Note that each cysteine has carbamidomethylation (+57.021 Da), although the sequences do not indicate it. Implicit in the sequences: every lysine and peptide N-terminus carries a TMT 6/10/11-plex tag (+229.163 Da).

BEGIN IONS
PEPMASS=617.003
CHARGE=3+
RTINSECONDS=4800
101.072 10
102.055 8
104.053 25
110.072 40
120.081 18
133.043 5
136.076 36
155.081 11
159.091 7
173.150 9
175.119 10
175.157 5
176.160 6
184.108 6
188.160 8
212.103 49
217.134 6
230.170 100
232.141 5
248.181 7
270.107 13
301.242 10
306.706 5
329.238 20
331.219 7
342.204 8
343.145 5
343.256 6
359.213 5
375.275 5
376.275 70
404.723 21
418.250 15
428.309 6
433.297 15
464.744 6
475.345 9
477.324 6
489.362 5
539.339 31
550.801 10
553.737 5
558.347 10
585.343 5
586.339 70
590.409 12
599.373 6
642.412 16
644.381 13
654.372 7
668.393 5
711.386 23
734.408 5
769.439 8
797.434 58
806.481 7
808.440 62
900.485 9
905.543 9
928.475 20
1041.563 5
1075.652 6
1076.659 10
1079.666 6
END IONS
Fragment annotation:
104.053 imm M
136.076 imm Y
155.081 int PG
184.108 int PN-CO
212.103 int PN
230.170 tag ion
270.107 int PGD
331.219 b1
343.145 int PNM
376.275 y1
404.723 y5^2+
418.250 b2
539.339 y2
558.347 a4
586.339 b4
654.372 y3
711.386 y4
769.439 a6
797.434 b6
808.440 y5
900.485 a7
928.475 b7
1041.563 b8
Peptide candidates: {"TSPAPNMLPGDYK": "99%"}
Mods: only the fixed ones | Molecular formula: C77[13C]8H135N17[15N]2O24S | Calculated monoisotopic mass: 1847.9857 Da | Explained intensity: 65% | Backbone bonds with an ion: 10 of 12 | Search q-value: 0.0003 | Measured neutral mass: 1847.987 Da | Residues the ladder does not order: P3-A4, P5-N6

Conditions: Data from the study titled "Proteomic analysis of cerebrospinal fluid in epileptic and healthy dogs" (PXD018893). The sample was sourced from Canis lupus familiaris. Recorded for this sample: material: cerebrospinal fluid. Cleavage enzyme: trypsin. The instrument was Q Exactive Plus.